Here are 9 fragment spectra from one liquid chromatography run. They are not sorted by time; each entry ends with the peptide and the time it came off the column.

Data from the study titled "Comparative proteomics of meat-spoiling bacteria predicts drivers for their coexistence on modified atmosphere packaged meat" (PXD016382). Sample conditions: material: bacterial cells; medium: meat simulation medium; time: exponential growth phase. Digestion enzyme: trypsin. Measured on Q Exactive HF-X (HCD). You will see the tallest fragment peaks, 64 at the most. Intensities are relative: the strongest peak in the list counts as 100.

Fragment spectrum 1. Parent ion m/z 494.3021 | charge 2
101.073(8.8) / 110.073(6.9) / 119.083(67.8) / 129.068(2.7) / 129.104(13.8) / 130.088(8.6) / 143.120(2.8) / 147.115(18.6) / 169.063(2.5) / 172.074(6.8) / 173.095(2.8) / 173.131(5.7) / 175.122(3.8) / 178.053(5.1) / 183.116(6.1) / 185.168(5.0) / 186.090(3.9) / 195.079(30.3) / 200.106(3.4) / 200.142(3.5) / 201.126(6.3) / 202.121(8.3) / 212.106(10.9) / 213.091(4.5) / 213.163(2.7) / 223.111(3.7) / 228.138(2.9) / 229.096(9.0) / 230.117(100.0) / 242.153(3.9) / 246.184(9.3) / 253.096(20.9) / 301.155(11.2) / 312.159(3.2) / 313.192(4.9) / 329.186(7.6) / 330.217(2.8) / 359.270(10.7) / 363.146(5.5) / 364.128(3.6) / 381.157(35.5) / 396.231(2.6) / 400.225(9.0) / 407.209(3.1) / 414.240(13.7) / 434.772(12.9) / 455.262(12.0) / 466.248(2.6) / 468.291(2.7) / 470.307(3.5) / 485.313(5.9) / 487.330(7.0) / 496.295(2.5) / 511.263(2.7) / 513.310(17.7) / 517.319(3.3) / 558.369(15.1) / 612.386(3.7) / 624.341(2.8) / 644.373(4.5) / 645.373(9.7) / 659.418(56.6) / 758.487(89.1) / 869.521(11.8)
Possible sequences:
1. TQVTAQLVK, probability 99%
Fragment annotation: y1 147.115, y2 246.184, y3 359.270, y4 487.330, y5 558.369, y6 659.418, y7 758.487, b2 230.117, b3 329.186, y1-H2O 129.104, y1-NH3 130.088, y4-NH3 470.307, y8-NH3 869.521, y8-H2O^2 434.772, b2-H2O 212.106, b2-NH3 213.091, b3-NH3 312.159, a2 202.121, TA internal 173.095, VT-CO internal 173.131, VT-H2O internal 183.116, LV-CO internal 185.168, AQ internal 200.106, QV-CO internal 200.142, VT internal 201.126, LV internal 213.163, QV internal 228.138, QL internal 242.153, TAQ internal 301.155, AQL internal 313.192, QVTA internal 400.225, TAQL internal 414.240, imm(Q) 101.073
Elution time: 34.8 minutes

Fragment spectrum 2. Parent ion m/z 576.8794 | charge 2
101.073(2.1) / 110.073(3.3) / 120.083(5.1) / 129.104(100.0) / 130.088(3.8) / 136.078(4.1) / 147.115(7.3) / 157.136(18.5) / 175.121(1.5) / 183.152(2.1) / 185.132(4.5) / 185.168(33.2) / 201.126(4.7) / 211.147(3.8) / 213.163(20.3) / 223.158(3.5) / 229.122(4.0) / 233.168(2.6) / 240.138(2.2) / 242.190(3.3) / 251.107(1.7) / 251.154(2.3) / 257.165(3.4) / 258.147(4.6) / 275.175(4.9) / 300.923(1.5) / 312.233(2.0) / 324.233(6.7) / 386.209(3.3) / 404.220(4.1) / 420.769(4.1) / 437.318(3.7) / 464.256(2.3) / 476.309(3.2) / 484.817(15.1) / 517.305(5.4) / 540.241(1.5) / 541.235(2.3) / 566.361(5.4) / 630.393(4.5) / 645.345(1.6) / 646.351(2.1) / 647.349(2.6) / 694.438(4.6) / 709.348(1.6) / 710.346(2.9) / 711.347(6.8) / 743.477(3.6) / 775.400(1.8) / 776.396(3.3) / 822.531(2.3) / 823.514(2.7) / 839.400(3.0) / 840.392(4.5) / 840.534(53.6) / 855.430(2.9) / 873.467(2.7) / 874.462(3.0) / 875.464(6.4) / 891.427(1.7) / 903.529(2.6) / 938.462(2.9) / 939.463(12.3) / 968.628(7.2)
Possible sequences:
1. AIKPLLLEQK, probability 99%
Fragment annotation: y1 147.115, y2 275.175, y3 404.220, y4 517.305, y5 630.393, y6 743.477, y7 840.534, y7^2 420.769, y8 968.628, y8^2 484.817, b2 185.132, y1-H2O 129.104, y1-NH3 130.088, y2-H2O 257.165, y2-NH3 258.147, y3-H2O 386.209, y8-NH3^2 476.309, a2 157.136, PLL internal 324.233, PLLL internal 437.318, PLLLE internal 566.361, imm(Q) 101.073
Elution time: 40.4 minutes

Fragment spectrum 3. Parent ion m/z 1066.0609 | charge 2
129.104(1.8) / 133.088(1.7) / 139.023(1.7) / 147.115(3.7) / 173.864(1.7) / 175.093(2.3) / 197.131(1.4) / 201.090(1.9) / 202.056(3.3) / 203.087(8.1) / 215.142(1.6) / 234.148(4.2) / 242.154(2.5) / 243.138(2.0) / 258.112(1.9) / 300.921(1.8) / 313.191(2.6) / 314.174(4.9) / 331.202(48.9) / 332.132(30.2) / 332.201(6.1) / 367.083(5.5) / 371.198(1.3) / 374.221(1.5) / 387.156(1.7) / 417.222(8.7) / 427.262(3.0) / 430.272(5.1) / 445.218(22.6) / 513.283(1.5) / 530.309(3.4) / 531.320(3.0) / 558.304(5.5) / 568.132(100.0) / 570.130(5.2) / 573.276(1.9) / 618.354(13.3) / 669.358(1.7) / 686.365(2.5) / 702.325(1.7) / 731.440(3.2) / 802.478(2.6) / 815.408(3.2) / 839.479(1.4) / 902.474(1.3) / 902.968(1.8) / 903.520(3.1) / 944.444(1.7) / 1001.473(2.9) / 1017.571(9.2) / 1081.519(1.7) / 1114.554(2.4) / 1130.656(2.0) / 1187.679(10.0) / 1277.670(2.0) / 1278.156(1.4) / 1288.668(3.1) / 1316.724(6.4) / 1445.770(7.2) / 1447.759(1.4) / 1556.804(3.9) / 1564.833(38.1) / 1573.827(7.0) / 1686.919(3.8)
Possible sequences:
1. MAEIIQEEGINTAISTVPSK, probability 90%
Fragment annotation: y1 147.115, y2 234.148, y3 331.202, y4 430.272, y5 531.320, y6 618.354, y7 731.440, y8 802.478, y9 903.520, y10 1017.571, y11 1130.656, y12 1187.679, y13 1316.724, y14 1445.770, y15 1573.827, y16 1686.919, b2 203.087, b3 332.132, b4 445.218, b5 558.304, b6 686.365, b7 815.408, b8 944.444, b9 1001.473, b10 1114.554, y1-H2O 129.104, y3-H2O 313.191, y3-NH3 314.174, y15-NH3 1556.804, a2 175.093, a4 417.222, a5 530.309, VP internal 197.131, AE internal 201.090, EI-CO internal 215.142, IQ internal 242.154, EI internal 243.138, QE internal 258.112, IQE internal 371.198, QEE internal 387.156, AEII internal 427.262
Elution time: 51.7 minutes

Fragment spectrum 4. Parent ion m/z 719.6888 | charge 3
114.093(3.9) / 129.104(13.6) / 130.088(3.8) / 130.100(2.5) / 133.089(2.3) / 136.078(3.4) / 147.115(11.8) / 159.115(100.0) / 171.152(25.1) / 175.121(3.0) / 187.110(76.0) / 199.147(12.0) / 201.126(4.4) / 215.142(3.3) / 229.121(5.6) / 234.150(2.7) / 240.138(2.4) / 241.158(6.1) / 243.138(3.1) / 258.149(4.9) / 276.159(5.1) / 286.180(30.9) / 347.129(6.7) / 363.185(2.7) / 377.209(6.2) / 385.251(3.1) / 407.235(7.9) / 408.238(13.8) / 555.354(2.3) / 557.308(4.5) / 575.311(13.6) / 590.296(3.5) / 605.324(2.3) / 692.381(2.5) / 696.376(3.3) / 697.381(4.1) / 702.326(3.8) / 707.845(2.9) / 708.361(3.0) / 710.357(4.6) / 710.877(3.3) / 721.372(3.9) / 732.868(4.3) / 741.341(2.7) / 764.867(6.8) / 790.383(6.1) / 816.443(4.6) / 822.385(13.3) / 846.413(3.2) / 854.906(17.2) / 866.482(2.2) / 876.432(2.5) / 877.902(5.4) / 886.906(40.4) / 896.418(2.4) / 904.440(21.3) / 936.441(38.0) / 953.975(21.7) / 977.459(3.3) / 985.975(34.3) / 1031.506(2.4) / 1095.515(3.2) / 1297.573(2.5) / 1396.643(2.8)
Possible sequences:
1. SVVVEDNYRPEFM[Oxidation]PTTEK, probability 99%
Fragment annotation: y1 147.115, y2 276.159, y3 377.209, y5 575.311, y9 1095.515, y11^2 707.845, y12^2 764.867, y13^2 822.385, y14^2 886.906, y15^2 936.441, y16^2 985.975, b2 187.110, b3 286.180, b4 385.251, y1-H2O 129.104, y1-NH3 130.088, y2-H2O 258.149, y12-CH4SO^2 732.868, y13-CH4SO^2 790.383, y14-CH4SO^2 854.906, y14-H2O^2 877.902, y15-CH4SO^2 904.440, y16-CH4SO^2 953.975, y16-NH3^2 977.459, a2 159.115, VV-CO internal 171.152, VV internal 199.147, VE-CO internal 201.126, VE internal 229.121, imm(Y) 136.078
Elution time: 40.7 minutes

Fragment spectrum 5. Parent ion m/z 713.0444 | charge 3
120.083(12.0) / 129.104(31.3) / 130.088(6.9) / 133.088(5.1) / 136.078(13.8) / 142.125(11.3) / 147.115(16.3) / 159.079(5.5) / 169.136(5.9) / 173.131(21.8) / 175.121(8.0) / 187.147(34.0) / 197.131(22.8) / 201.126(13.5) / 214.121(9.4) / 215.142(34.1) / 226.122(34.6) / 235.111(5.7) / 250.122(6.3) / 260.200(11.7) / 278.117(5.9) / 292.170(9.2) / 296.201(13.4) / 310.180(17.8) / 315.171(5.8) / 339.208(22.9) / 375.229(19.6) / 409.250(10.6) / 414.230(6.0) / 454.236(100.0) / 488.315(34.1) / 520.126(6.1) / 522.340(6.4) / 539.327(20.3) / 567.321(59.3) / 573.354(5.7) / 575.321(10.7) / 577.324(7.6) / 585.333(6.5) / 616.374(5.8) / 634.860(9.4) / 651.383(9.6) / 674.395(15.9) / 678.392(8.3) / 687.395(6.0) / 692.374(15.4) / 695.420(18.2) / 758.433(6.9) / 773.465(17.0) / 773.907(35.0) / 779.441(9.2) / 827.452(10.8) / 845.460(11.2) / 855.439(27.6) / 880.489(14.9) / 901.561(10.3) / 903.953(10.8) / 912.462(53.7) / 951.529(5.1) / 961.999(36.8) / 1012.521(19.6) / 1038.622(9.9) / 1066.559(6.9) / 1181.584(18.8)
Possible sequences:
1. ITVNYYDETHKVVSELAR, probability 99%
Fragment annotation: y1 175.121, y5 575.321, y6 674.395, y7 773.465, y8 901.561, y9 1038.622, y11^2 634.860, y12^2 692.374, y13^2 773.907, y14^2 855.439, y15^2 912.462, y16^2 961.999, y17^2 1012.521, b2 215.142, y15-NH3^2 903.953, b2-H2O 197.131, b3-H2O 296.201, a2 187.147, TVN internal 315.171, imm(Y) 136.078
Probably mixed in: KYPALNASIDDATQEIVYK, charge 3, m/z 713.71; its peaks: y1 147.115, b2 292.170, y2 310.180, y3 409.250, y4 522.340, y5 651.383, b6 687.395, b7 758.433, y6 779.441, b8 845.460, y7 880.489, y8 951.529, y9 1066.559, y10 1181.584
Elution time: 49.8 minutes

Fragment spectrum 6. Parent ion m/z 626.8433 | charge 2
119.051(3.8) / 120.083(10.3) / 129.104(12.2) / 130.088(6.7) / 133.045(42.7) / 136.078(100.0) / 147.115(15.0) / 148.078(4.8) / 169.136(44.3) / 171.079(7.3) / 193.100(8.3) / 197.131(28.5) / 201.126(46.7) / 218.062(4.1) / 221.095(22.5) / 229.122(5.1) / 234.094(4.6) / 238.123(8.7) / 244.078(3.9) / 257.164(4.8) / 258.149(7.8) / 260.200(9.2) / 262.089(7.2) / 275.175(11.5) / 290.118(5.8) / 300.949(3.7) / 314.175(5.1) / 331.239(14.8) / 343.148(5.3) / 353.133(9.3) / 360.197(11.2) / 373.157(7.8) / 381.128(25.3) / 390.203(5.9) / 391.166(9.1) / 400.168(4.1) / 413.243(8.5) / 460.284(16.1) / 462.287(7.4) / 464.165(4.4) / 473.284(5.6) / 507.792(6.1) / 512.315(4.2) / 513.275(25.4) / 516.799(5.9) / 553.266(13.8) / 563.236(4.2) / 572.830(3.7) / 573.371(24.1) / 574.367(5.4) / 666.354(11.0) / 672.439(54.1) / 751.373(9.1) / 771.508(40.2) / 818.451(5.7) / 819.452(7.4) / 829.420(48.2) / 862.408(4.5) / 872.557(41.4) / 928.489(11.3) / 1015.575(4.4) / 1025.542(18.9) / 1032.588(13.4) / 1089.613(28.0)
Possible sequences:
1. YGC[Carbamidomethyl]TVVIEALK, probability 99%
Fragment annotation: y1 147.115, y2 260.200, y3 331.239, y4 460.284, y5 573.371, y6 672.439, y7 771.508, y8 872.557, y9 1032.588, y9^2 516.799, y10 1089.613, b2 221.095, b3 381.128, y1-H2O 129.104, y1-NH3 130.088, y9-H2O^2 507.792, b4-H2O 464.165, b5-H2O 563.236, a2 193.100, a3 353.133, TV internal 201.126, GC[Carbamidomethyl] internal 218.062, C[Carbamidomethyl]T-CO internal 234.094, C[Carbamidomethyl]T-H2O internal 244.078, C[Carbamidomethyl]T internal 262.089, IEA internal 314.175, VIEA internal 413.243, imm(C(cam)) 133.045, imm(Y) 136.078
Probably mixed in: DIPVYLYDQK, charge 2, m/z 627.33; its peaks: b2 229.122, y2 275.175, y3 390.203, y4 553.266, y5 666.354, y6 829.420, y7 928.489, y8 1025.542
Elution time: 49.1 minutes

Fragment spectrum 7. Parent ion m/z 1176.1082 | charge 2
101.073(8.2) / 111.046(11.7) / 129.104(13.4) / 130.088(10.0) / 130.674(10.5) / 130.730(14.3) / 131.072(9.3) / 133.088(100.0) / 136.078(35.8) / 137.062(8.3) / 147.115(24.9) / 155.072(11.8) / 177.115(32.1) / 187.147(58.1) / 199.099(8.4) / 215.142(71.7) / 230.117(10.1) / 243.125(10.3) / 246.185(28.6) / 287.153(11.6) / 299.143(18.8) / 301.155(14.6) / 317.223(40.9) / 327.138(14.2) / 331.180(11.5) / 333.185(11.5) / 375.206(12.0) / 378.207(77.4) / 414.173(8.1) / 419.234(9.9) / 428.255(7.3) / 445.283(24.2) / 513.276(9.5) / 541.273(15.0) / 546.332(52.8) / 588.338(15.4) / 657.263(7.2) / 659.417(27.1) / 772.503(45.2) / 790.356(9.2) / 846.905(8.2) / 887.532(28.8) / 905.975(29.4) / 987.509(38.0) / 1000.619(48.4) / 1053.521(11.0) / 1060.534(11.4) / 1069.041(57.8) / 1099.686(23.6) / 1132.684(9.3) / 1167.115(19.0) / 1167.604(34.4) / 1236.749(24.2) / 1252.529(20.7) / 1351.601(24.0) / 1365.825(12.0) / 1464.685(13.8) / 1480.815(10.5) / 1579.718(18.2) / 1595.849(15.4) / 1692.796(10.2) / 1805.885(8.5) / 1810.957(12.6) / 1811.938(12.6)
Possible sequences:
1. TIYYSQDDEHVLDLLTQAVK, probability 99%
Fragment annotation: y1 147.115, y2 246.185, y3 317.223, y4 445.283, y5 546.332, y6 659.417, y7 772.503, y8 887.532, y9 1000.619, y10 1099.686, y11 1236.749, y13 1480.815, y14 1595.849, y16 1810.957, y16^2 905.975, y17^2 987.509, y18^2 1069.041, b2 215.142, b3 378.207, b4 541.273, b10 1252.529, b11 1351.601, b12 1464.685, b13 1579.718, b13^2 790.356, b14 1692.796, b14^2 846.905, b15 1805.885, b18^2 1053.521, y1-H2O 129.104, y1-NH3 130.088, y4-NH3 428.255, y18-NH3^2 1060.534, a2 187.147, a4 513.276, parent-NH3^2 1167.604, TQ internal 230.117, YY-CO internal 299.143, TQA internal 301.155, YY internal 327.138, YYS internal 414.173, imm(Q) 101.073, imm(Y) 136.078
Elution time: 60.2 minutes

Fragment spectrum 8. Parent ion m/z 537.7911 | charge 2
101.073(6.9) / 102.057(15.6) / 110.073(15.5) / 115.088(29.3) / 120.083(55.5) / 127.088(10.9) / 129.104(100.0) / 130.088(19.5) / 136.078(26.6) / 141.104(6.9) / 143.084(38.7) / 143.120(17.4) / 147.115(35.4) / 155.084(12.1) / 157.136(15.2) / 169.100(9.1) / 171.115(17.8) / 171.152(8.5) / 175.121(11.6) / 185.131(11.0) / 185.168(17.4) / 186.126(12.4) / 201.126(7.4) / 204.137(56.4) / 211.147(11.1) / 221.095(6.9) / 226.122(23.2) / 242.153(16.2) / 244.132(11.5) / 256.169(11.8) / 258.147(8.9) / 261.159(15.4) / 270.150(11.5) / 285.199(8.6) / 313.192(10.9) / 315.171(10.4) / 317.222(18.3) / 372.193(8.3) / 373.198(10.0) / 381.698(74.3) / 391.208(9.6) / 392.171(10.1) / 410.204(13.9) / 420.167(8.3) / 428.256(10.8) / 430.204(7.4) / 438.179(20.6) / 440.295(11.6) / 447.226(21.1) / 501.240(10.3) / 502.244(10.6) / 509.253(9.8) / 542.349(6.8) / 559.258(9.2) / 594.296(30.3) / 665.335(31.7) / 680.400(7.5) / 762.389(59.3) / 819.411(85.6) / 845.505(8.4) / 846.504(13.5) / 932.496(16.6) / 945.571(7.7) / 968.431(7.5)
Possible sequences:
1. AALGPAFNEGK, probability 99%
Fragment annotation: y1 147.115, y2 204.137, y4 447.226, y5 594.296, y6 665.335, y7 762.389, y7^2 381.698, y8 819.411, y9 932.496, b2 143.084, b3 256.169, b4 313.192, y1-H2O 129.104, y1-NH3 130.088, y2-H2O 186.126, y3-H2O 315.171, y4-NH3 430.204, a2 115.088, a4 285.199, GP-CO internal 127.088, PA-CO internal 141.104, LG-CO internal 143.120, GP internal 155.084, AL-CO internal 157.136, PA internal 169.100, LG internal 171.115, AL internal 185.131, GPA internal 226.122, ALG internal 242.153, PAFNE internal 559.258, imm(E) 102.057, imm(F) 120.083
Elution time: 37.6 minutes

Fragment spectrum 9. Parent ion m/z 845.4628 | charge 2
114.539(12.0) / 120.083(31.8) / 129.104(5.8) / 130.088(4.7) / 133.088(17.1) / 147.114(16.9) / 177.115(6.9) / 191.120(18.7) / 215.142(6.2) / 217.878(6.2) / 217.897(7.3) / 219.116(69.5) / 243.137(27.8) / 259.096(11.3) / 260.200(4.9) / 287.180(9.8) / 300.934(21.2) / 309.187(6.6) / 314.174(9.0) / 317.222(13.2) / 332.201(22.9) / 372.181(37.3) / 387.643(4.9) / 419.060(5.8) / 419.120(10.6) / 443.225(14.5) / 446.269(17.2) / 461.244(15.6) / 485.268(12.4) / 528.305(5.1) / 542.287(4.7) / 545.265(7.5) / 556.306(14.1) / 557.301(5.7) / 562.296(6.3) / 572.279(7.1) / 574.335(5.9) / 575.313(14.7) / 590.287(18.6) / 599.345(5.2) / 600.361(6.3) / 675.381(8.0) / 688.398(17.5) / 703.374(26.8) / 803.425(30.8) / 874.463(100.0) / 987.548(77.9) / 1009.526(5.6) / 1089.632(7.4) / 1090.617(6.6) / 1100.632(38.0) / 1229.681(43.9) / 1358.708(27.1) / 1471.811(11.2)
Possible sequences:
1. FALEELIADLEEGIK, probability 99%
Fragment annotation: y1 147.114, y2 260.200, y3 317.222, y4 446.269, y5 575.313, y6 688.398, y7 803.425, y8 874.463, y9 987.548, y10 1100.632, y11 1229.681, y12 1358.708, y13 1471.811, b2 219.116, b3 332.201, b4 461.244, b5 590.287, b6 703.374, y1-H2O 129.104, y1-NH3 130.088, y5-H2O 557.301, y9-H2O^2 485.268, b5-H2O 572.279, a2 191.120, a5 562.296, a6 675.381, LE-CO internal 215.142, LE internal 243.137, EE internal 259.096, ALE internal 314.174, LEE internal 372.181, imm(F) 120.083
Elution time: 69.3 minutes